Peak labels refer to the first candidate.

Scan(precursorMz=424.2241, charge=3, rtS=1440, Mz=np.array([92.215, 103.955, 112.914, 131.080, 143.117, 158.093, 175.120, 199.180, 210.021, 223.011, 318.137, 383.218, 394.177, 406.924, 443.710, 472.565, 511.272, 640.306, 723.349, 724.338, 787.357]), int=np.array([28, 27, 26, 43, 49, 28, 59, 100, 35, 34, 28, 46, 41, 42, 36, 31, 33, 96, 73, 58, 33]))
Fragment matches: y1 +R 175.120 | y3 +HA 383.218 | y4 +Q 511.272 | y5 +E 640.306 | y6 +M[Oxidation] 787.357 | y6^2+ 394.177 | y7^2+ +V 443.710 | y1-17 158.093 | y6-64 723.349 | a2 199.180
Leading candidate: LLSAVM[Oxidation]EQHAR (prob. 99%)
Molecular formula: C53H91N17O17S; Monoisotopic mass: 1269.6500 Da; Error: +0.4 ppm; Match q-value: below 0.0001; Source protein: Proline--tRNA ligase (proS, Q04MI4); Taxon: Streptococcus pneumoniae; Neutral mass: 1269.650 Da; Order not fixed by the main ion series: L1-A4, H9-A10

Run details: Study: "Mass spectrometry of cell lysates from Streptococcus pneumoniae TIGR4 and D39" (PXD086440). The study's record names Streptococcus pneumoniae TIGR4 and Streptococcus pneumoniae D39. Recorded for this sample: strain: D39; genotype: wild type; material: cell lysate; extract: size-exclusion fractions 4-5, >10 kDa, SDS-PAGE band. Enzymatic digestion was performed using trypsin. MS/MS acquired on Q Exactive HF.